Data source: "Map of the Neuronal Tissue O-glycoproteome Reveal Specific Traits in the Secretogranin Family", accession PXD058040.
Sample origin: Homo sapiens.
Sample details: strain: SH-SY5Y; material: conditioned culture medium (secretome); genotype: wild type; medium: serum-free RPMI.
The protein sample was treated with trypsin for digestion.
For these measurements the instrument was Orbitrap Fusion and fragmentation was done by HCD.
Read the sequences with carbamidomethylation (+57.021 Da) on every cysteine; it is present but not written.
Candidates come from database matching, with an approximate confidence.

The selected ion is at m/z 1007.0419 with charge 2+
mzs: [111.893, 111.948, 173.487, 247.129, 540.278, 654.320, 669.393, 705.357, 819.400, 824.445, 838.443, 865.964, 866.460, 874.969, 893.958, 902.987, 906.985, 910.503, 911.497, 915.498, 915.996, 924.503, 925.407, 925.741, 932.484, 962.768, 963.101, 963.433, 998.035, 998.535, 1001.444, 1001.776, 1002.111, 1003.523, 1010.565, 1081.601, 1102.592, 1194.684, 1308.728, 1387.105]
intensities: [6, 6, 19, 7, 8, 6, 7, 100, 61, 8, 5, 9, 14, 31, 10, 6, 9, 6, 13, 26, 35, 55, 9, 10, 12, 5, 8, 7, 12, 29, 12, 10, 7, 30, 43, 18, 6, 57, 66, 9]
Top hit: LIGDAAKNQVALNPQNTVF [near certain, 99%]
Modifications: none
Chemical formula: C89H145N25O28
Calculated monoisotopic mass: 2012.0691 Da
Precursor error: +0.1 ppm
Cleavages seen: 10 of 18
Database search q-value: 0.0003
Cleavage: one end was not made by the enzyme
Residues the ladder does not order: G3-K7, N8-Q9, P14-N16
Assignments: 705.357 [y6] | 1308.728 [b13] | 819.400 [y7] | 1194.684 [b12] | 924.503 [b18++] | 1010.565 [b10] | 915.996 [b18-NH3++] | 874.969 [b17++] | 1003.523 [y9] | 998.535 [precursor-NH3++] | 915.498 [b18-H2O++] | 1081.601 [b11] | 866.460 [b17-NH3++] | 911.497 [b9] | 998.035 [precursor-H2O++] | 932.484 [y8] | 893.958 [y17++] | 865.964 [b17-H2O++] | 824.445 [b16++] | 540.278 [internal-PQNTV] | 669.393 [b7] | 1102.592 [y10]